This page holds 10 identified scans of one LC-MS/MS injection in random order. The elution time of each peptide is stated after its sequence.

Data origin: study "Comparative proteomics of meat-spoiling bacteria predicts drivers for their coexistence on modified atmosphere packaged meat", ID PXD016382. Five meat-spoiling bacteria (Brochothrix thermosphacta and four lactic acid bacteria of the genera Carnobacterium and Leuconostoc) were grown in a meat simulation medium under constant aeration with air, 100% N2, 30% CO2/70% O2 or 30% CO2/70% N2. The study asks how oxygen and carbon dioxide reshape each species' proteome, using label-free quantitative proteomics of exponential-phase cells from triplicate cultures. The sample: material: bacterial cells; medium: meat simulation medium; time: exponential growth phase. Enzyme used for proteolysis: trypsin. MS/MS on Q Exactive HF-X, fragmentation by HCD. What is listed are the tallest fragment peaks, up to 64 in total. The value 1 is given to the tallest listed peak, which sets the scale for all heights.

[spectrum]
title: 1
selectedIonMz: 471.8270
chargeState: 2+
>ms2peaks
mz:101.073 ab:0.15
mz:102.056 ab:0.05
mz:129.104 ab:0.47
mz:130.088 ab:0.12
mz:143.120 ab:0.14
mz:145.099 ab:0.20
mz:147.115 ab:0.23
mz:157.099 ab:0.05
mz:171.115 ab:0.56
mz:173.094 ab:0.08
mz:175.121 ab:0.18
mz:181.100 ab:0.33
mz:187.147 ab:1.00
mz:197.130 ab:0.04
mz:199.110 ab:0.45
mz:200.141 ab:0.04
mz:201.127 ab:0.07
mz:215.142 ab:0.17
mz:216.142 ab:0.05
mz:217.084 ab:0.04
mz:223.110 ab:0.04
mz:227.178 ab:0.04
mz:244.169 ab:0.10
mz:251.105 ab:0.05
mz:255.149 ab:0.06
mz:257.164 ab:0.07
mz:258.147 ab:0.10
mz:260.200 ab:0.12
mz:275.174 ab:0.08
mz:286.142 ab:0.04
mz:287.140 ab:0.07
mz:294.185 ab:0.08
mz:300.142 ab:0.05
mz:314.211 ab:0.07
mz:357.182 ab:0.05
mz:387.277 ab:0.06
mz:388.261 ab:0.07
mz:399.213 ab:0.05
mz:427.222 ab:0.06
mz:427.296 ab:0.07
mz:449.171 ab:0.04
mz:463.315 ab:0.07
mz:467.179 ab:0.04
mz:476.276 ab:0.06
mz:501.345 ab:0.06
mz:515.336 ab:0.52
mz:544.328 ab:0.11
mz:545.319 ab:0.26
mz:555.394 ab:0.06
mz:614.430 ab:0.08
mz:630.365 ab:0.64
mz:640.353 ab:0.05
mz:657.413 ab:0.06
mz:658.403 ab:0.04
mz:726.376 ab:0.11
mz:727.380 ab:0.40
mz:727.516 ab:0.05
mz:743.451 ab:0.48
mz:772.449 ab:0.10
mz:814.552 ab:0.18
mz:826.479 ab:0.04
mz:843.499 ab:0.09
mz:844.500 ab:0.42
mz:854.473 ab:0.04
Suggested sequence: KSILLIQK - 99%
Marked peaks:
ion	m/z
y1	147.115
y2	275.174
y3	388.261
y4	501.345
y5	614.430
y6	727.516
y7	814.552
b5	555.394
y1-H2O	129.104
y1-NH3	130.088
y2-H2O	257.164
y2-NH3	258.147
b2-NH3	199.110
parent-NH3(2+)	463.315
immonium Q	101.073
Likely interfering peptide: TANIPMAVK [z=2] - b2 173.094, b3 287.140, y5 545.319, y6 658.403, y7 772.449
Eluted at 38.2 min

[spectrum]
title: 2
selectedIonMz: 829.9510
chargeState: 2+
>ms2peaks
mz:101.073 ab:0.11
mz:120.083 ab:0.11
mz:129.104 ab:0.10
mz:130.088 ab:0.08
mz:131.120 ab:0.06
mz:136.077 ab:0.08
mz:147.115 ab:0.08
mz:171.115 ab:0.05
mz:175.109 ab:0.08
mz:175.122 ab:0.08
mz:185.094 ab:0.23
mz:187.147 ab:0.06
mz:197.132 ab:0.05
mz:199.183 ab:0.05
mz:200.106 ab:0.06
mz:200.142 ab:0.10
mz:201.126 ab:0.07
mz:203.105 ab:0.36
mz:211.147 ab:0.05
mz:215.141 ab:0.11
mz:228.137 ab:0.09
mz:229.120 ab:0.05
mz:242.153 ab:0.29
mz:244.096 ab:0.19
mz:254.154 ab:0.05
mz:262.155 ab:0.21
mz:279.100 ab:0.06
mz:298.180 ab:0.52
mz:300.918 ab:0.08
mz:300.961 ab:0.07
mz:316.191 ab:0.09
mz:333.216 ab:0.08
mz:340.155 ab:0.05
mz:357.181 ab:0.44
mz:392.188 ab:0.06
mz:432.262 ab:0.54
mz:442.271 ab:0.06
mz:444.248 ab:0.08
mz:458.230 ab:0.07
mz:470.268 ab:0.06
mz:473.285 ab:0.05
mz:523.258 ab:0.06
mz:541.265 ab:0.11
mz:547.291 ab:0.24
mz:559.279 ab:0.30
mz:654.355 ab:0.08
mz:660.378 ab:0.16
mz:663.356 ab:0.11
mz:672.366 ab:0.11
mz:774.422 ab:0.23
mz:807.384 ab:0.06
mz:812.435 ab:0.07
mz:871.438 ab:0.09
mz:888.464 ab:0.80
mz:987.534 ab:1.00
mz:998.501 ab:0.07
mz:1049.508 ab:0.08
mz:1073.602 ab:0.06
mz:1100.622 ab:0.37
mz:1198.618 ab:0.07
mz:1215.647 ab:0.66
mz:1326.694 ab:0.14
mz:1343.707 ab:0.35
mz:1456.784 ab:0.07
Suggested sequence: TTIQDIVNNLDGLSR - 99%
Marked peaks:
ion	m/z
y1	175.122
y2	262.155
y4	432.262
y5	547.291
y6	660.378
y7	774.422
y8	888.464
y9	987.534
y10	1100.622
y11	1215.647
y12	1343.707
y13	1456.784
b2	203.105
b3	316.191
b4	444.248
b5	559.279
b6	672.366
y8-NH3	871.438
y11-NH3	1198.618
y12-NH3	1326.694
y12-H2O(2+)	663.356
b2-H2O	185.094
b3-H2O	298.180
b5-H2O	541.265
b6-H2O	654.355
a2	175.109
GL internal	171.115
TI-CO internal	187.147
TI-H2O internal	197.132
NL-CO internal	200.142
LS internal	201.126
TI internal	215.141
NL internal	228.137
DI internal	229.120
IQ internal	242.153
QD internal	244.096
IQD internal	357.181
TIQD internal	458.230
IQDI internal	470.268
immonium Q	101.073
Eluted at 62.8 min

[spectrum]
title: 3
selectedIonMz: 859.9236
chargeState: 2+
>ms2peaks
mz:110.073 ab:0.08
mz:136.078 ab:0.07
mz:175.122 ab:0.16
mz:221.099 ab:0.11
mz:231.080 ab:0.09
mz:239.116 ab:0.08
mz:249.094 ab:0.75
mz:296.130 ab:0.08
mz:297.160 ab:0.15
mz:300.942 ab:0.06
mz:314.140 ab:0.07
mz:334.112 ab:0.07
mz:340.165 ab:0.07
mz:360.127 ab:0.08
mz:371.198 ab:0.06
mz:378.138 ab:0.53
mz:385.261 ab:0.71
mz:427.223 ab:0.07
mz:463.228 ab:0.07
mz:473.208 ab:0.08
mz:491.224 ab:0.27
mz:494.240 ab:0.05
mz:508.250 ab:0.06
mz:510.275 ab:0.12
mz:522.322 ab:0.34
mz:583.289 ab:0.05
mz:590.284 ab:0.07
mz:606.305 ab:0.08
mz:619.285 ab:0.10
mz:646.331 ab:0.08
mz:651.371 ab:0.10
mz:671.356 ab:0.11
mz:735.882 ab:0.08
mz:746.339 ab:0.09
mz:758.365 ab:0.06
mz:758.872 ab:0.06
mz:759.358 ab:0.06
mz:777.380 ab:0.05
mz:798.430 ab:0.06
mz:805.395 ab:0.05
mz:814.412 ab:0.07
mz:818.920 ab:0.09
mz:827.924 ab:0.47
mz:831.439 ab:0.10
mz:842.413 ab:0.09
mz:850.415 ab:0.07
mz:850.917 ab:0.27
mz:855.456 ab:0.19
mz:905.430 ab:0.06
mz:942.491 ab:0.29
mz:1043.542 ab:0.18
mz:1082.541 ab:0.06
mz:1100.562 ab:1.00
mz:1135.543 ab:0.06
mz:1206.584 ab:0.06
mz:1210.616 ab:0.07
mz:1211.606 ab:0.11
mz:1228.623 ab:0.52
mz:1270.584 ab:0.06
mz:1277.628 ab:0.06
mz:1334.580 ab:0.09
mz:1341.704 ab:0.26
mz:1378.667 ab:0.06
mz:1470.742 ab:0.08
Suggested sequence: M(ox)TELQGTSGFEHPIR - 99%
Marked peaks:
ion	m/z
y1	175.122
y3	385.261
y4	522.322
y5	651.371
y6	798.430
y7	855.456
y8	942.491
y9	1043.542
y10	1100.562
y11	1228.623
y12	1341.704
y12(2+)	671.356
y13	1470.742
y13(2+)	735.882
b2	249.094
b3	378.138
b4	491.224
b5	619.285
b12	1334.580
y10-H2O	1082.541
y11-H2O	1210.616
y11-NH3	1211.606
y11-NH3(2+)	606.305
b2-H2O	231.080
b3-CH4SO	314.140
b3-H2O	360.127
b4-CH4SO	427.223
b4-H2O	473.208
b12-CH4SO	1270.584
a2	221.099
a4	463.228
parent-CH4SO(2+)	827.924
parent-H2O(2+)	850.917
ELQ internal	371.198
immonium H	110.073
Eluted at 38.4 min

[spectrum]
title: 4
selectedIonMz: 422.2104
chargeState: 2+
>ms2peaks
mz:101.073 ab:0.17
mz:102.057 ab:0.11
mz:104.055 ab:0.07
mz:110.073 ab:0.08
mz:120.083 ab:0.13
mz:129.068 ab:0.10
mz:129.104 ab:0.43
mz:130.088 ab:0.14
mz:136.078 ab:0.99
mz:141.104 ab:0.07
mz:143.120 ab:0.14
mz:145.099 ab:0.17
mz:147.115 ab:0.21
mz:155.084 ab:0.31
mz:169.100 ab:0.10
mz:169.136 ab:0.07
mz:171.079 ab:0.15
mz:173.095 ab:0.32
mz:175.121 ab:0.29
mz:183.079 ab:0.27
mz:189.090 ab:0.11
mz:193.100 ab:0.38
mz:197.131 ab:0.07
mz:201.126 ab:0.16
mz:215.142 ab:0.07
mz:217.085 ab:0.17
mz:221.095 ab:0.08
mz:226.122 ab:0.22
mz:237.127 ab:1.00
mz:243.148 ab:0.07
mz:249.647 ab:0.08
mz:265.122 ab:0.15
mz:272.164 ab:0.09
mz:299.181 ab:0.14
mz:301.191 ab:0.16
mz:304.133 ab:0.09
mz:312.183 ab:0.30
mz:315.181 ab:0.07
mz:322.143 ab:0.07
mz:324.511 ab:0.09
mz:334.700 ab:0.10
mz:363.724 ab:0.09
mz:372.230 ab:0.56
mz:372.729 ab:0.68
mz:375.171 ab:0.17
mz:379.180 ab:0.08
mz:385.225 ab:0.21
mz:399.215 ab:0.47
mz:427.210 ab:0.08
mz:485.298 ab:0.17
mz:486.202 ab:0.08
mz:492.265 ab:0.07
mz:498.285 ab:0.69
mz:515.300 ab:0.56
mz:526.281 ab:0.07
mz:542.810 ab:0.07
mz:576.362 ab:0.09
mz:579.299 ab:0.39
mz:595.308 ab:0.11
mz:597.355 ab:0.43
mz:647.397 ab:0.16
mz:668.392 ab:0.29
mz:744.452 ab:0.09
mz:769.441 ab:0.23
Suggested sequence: TYSLGM(ox)R - 98%
Marked peaks:
ion	m/z
y1	175.121
y3	379.180
y4	492.265
y5	579.299
b2	265.122
y3-CH4SO	315.181
y5-CH4SO	515.300
a2	237.127
immonium M	104.055
immonium Y	136.078
Likely interfering peptide: VPAFKPGK [z=2] - y1 147.115, b2 197.131, y3 301.191, y5 576.362, y6 647.397, y7 744.452
Eluted at 30.2 min

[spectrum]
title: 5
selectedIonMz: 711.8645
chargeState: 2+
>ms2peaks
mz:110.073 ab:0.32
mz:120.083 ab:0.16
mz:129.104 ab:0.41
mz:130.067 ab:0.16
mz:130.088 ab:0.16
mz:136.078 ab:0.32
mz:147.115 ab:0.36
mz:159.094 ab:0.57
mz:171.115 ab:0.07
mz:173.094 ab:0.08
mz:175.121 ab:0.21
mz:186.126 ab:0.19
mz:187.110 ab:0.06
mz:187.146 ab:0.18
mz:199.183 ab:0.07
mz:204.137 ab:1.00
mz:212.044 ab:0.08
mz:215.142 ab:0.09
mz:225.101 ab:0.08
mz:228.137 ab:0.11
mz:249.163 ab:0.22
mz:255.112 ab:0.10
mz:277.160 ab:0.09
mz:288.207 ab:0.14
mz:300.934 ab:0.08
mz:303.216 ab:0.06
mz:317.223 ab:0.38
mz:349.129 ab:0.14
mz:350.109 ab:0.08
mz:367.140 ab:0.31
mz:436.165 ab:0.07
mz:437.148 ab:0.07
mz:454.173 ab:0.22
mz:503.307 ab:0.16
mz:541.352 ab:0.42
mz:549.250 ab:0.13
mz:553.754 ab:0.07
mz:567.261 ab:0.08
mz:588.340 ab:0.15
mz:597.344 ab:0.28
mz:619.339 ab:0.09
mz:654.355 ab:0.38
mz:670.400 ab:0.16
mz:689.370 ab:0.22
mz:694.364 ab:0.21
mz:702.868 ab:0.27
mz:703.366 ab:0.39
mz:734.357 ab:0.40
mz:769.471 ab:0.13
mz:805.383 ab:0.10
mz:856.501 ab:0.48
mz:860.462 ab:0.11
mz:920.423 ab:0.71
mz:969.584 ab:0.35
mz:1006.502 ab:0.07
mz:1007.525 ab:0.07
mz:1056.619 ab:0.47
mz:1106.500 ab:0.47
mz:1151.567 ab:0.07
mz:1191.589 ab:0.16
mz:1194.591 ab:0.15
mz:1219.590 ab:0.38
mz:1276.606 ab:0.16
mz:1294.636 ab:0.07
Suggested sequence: DRIYADGEWLGK - 99%
Marked peaks:
ion	m/z
y1	147.115
y2	204.137
y3	317.223
y4	503.307
y6	689.370
y11(2+)	654.355
b6	734.357
b8	920.423
b9	1106.500
b9(2+)	553.754
b10	1219.590
b11	1276.606
y1-H2O	129.104
y1-NH3	130.088
y2-H2O	186.126
y2-NH3	187.110
b2-NH3	255.112
a10	1191.589
immonium Y	136.078
immonium W	159.094
Eluted at 42.9 min

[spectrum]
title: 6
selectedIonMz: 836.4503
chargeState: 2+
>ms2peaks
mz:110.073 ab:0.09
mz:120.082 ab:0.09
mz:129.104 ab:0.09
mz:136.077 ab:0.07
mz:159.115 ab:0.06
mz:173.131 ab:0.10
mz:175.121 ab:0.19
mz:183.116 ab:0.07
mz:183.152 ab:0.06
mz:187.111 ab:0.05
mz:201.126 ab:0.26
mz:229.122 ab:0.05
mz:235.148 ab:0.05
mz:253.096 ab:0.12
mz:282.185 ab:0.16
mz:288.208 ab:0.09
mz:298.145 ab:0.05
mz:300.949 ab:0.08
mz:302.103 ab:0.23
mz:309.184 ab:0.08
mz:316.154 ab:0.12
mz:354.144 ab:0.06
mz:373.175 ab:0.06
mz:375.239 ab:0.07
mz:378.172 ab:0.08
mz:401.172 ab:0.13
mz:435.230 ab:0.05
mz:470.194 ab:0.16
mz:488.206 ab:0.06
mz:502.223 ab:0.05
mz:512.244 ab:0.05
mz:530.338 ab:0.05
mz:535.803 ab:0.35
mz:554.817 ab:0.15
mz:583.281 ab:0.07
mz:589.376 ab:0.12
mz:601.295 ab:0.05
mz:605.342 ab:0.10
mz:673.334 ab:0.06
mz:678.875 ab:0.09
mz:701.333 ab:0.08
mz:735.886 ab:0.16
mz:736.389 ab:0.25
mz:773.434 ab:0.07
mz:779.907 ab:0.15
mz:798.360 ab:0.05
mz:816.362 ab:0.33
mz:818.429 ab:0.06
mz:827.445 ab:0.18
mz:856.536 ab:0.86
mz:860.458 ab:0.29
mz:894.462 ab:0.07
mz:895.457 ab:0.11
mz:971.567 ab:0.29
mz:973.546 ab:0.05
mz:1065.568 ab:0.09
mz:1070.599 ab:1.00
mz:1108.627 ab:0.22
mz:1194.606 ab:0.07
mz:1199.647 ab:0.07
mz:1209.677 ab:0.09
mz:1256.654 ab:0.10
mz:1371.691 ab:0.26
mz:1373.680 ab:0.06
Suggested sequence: ISDFTHDPAVTISLR - 99%
Marked peaks:
ion	m/z
y1	175.121
y2	288.208
y3	375.239
y5	589.376
y8	856.536
y9	971.567
y10	1108.627
y10(2+)	554.817
y11	1209.677
y11(2+)	605.342
y12(2+)	678.875
y13(2+)	736.389
y14(2+)	779.907
b2	201.126
b3	316.154
b6	701.333
b7	816.362
b2-H2O	183.116
b3-H2O	298.145
b7-H2O	798.360
a2	173.131
parent-H2O(2+)	827.445
HD internal	253.096
THD internal	354.144
immonium H	110.073
immonium F	120.082
Likely interfering peptide: ISVNGEPISNEEILR [z=2] - y4 530.338, y7 860.458, y8 973.546, y9 1070.599, y10 1199.647
Eluted at 48.7 min

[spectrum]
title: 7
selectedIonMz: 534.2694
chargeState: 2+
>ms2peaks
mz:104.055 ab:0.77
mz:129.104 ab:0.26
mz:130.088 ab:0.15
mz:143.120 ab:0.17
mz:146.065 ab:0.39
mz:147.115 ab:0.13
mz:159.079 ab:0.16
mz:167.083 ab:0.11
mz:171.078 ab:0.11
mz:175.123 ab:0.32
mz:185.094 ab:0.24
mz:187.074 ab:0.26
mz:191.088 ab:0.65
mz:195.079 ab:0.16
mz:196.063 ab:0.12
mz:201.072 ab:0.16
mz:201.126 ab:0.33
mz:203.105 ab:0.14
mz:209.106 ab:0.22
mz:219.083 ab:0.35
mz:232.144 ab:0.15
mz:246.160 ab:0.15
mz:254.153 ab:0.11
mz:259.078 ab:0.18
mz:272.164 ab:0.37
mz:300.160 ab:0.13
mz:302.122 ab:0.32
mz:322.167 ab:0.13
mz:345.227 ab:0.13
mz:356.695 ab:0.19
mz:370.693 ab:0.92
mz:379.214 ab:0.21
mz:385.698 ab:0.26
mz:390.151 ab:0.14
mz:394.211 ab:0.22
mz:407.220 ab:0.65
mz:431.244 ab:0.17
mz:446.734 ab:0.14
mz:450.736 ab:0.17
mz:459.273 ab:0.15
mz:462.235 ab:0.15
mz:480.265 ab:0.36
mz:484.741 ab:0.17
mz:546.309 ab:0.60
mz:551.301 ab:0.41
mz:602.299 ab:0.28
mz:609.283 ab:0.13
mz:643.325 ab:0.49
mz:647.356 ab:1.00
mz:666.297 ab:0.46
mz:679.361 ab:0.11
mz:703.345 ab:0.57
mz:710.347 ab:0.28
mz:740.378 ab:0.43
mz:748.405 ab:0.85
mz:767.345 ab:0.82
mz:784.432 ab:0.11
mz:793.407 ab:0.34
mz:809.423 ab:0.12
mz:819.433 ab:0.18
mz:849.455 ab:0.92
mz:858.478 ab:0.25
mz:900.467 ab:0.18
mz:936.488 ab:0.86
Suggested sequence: MSTTTSNGLR - 99%
Marked peaks:
ion	m/z
y1	175.123
y3	345.227
y4	459.273
y5	546.309
y6	647.356
y7	748.405
y8	849.455
y9	936.488
b2	219.083
b2-H2O	201.072
b3-H2O	302.122
a2	191.088
immonium M	104.055
Eluted at 27.2 min

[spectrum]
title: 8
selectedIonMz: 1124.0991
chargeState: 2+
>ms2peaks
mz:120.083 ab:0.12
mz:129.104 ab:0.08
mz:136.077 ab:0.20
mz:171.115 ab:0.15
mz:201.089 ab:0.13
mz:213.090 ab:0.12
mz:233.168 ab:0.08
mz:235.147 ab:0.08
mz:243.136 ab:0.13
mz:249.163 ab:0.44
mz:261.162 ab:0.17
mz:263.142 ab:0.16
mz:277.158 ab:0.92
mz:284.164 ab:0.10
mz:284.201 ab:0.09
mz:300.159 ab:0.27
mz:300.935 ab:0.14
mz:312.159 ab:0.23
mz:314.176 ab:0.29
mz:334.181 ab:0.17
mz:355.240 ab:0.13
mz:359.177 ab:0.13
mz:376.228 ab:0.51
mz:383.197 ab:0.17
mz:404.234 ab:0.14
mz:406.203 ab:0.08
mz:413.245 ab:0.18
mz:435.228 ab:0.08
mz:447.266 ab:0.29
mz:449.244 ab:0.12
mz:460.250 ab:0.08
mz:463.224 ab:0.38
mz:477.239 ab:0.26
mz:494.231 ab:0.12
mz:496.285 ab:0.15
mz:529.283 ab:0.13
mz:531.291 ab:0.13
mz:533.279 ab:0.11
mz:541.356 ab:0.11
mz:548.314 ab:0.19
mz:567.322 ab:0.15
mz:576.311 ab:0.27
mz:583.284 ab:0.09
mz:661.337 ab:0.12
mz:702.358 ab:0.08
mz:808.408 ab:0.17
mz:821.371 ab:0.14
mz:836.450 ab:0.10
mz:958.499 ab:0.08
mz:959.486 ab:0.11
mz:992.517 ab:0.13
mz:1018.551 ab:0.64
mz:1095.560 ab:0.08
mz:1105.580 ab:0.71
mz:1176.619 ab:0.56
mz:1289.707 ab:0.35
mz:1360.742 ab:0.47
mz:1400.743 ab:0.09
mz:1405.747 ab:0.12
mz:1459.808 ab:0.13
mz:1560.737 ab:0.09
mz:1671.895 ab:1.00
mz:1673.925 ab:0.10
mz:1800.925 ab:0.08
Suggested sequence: IYVAEPDVALASPIFQEWAK - 99%
Marked peaks:
ion	m/z
y3	404.234
y4	533.279
y5	661.337
y6	808.408
y8	1018.551
y9	1105.580
y10	1176.619
y11	1289.707
y12	1360.742
y13	1459.808
y15	1671.895
y15(2+)	836.450
y16	1800.925
b2	277.158
b3	376.228
b4	447.266
b5	576.311
b9	958.499
y1-H2O	129.104
a2	249.163
a5	548.314
VA internal	171.115
AE internal	201.089
PD internal	213.090
IF-CO internal	233.168
YV-CO internal	235.147
IF internal	261.162
YV internal	263.142
VAL internal	284.201
VAE internal	300.159
PDV internal	312.159
YVA internal	334.181
VALA internal	355.240
PDVA internal	383.197
YVAE internal	463.224
PDVAL internal	496.285
PDVALA internal	567.322
immonium F	120.083
immonium Y	136.077
Eluted at 64.5 min

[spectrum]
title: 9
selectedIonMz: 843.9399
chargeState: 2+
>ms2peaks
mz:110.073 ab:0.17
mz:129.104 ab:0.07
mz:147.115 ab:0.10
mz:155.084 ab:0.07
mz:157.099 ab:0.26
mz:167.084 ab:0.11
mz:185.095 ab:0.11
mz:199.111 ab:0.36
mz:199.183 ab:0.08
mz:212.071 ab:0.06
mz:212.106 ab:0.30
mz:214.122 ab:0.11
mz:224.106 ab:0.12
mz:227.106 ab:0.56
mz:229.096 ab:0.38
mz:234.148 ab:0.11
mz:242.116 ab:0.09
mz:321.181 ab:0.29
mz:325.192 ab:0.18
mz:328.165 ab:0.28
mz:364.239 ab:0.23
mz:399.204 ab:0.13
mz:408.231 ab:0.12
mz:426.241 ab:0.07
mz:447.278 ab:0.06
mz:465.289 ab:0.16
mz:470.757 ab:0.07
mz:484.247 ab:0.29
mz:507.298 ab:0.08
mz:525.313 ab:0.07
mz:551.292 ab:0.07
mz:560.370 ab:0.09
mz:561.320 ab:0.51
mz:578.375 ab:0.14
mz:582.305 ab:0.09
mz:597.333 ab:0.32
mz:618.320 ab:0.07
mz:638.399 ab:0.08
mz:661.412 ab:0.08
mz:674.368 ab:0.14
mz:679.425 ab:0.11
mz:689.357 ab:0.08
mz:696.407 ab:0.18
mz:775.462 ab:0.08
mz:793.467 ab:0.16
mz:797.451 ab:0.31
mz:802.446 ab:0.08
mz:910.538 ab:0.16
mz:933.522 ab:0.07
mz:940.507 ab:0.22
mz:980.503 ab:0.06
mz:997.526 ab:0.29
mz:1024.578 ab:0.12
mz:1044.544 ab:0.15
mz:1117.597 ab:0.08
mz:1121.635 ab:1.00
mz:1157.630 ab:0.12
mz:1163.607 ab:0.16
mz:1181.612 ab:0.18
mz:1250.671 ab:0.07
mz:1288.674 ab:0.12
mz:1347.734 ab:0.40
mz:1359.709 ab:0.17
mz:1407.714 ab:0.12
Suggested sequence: NNVAMLNQLADENIK - 99%
Marked peaks:
ion	m/z
y1	147.115
y5	618.320
y6	689.357
y7	802.446
y9	1044.544
y10	1157.630
y11	1288.674
y12	1359.709
b2	229.096
b3	328.165
b4	399.204
y1-H2O	129.104
b2-NH3	212.071
b9-H2O	980.503
Likely interfering peptide: ILHTLTNM(ox)GPSPEPNLTVLYSSK [z=3] - y2 234.148, y3 321.181, b3 364.239, b4 465.289, y4 484.247, b5 578.375, y5 597.333, b6 679.425, y6 696.407, b7 793.467, y7 797.451, y8 910.538, b8 940.507, b9 997.526, y9 1024.578, y10 1121.635, b11 1181.612, y12 1347.734, b13 1407.714
Eluted at 50.5 min

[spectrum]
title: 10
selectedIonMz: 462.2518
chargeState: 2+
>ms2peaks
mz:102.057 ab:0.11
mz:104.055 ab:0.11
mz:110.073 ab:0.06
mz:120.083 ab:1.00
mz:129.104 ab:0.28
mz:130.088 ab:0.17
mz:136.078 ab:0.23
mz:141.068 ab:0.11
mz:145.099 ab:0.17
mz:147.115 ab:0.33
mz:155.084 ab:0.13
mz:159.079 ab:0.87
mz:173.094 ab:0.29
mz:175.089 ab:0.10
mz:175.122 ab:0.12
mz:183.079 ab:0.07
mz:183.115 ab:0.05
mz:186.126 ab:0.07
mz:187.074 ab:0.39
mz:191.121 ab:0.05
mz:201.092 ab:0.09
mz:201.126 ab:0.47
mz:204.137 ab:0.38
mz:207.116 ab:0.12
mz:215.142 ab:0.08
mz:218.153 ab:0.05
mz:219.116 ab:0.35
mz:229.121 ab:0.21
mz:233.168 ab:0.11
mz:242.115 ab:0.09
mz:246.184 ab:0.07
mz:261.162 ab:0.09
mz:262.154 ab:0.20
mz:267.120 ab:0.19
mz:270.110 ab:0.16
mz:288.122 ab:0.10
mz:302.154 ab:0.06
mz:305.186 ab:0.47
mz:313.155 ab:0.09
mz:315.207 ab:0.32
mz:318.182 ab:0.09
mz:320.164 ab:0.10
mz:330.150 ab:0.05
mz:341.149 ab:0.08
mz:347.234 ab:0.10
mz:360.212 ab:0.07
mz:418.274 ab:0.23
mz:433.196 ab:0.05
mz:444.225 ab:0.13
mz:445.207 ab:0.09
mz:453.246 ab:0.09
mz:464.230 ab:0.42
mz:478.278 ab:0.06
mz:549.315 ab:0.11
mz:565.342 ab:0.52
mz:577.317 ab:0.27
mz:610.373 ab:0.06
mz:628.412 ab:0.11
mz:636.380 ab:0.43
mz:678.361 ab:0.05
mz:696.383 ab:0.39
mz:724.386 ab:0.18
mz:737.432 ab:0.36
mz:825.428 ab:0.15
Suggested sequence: DATAFLTGK - 99%
Marked peaks:
ion	m/z
y1	147.115
y2	204.137
y3	305.186
y4	418.274
y5	565.342
y6	636.380
y7	737.432
b2	187.074
b3	288.122
y1-H2O	129.104
y1-NH3	130.088
y2-H2O	186.126
y4-NH3(2+)	201.126
y7-H2O(2+)	360.212
b3-H2O	270.110
b4-H2O	341.149
a2	159.079
parent-H2O(2+)	453.246
AT-CO internal	145.099
AT-H2O internal	155.084
AT internal	173.094
AF-CO internal	191.121
LT internal	215.142
AF internal	219.116
FL-CO internal	233.168
FL internal	261.162
TAF-H2O internal	302.154
TAF internal	320.164
immonium F	120.083
Eluted at 45.5 min